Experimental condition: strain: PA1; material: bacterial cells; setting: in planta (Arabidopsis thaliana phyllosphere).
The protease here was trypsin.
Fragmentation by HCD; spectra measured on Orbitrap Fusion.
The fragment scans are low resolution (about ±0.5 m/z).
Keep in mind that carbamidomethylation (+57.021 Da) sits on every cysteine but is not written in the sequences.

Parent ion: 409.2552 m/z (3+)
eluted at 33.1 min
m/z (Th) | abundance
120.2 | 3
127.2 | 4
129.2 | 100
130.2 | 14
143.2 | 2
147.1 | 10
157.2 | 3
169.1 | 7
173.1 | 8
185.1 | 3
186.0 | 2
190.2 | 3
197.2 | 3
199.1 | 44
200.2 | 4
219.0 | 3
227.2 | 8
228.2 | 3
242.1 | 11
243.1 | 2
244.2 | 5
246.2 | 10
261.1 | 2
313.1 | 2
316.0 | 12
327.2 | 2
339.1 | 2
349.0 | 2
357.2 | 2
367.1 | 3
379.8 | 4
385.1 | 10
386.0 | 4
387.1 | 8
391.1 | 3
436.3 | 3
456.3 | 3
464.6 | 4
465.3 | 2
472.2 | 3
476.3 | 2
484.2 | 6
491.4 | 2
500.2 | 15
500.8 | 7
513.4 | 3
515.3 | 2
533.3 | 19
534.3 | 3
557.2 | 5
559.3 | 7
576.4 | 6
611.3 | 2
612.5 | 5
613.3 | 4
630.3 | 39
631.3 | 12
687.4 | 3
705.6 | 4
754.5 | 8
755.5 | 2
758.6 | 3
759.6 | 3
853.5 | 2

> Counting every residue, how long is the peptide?
12 residues in total.

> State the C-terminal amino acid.
The residue is lysine (K).

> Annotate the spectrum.
- 129.2: y1-H2O+
- 147.1: y1+
- 199.1: a2+
- 227.2: b2+
- 246.2: y2+
- 316.0: y6++
- 357.2: y3-H2O+
- 379.8: y7++
- 436.3: y8++
- 476.3: y4+
- 500.2: y10++
- 515.3: y5-H2O+
- 533.3: y5+
- 534.3: y5+ M+1
- 630.3: y6+
- 631.3: y6+ M+1
- 758.6: y7+

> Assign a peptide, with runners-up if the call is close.
1. LIAGLKPGTEVK (prob. 0.99)

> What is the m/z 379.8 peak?
The ion y7++ gives the peak at m/z 379.8; it corresponds to the last 7 residues (KPGTEVK), charge 2+.